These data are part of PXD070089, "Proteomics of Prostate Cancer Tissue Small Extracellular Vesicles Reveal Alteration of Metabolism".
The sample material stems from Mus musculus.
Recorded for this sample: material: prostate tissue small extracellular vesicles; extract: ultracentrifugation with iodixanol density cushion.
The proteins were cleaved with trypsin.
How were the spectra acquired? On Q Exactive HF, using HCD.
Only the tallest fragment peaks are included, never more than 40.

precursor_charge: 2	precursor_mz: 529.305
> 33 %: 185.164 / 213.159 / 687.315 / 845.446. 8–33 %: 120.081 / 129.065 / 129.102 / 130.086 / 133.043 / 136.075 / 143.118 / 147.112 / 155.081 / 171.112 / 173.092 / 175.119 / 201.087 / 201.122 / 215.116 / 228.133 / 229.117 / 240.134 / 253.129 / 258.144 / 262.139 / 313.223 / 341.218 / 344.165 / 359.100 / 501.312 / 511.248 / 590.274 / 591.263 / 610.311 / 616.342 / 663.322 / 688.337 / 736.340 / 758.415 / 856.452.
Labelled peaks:
y1 +R 175.119
y5 501.312
y6 +D 616.342
y8 +AA 758.415
y9 +S 845.446
b2 +VI 213.159
y2-NH3 215.116
a2 185.164
internal AV-CO 143.118
internal AV 171.112
internal IS 201.122
Assignment: VISAADAVVGR
Assignment confidence: 0.99
Calculated mass: 1056.5928 Da
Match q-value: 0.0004
Organism: Mus musculus
Measured neutral mass: 1056.595 Da
Cleavage: one end was not made by the enzyme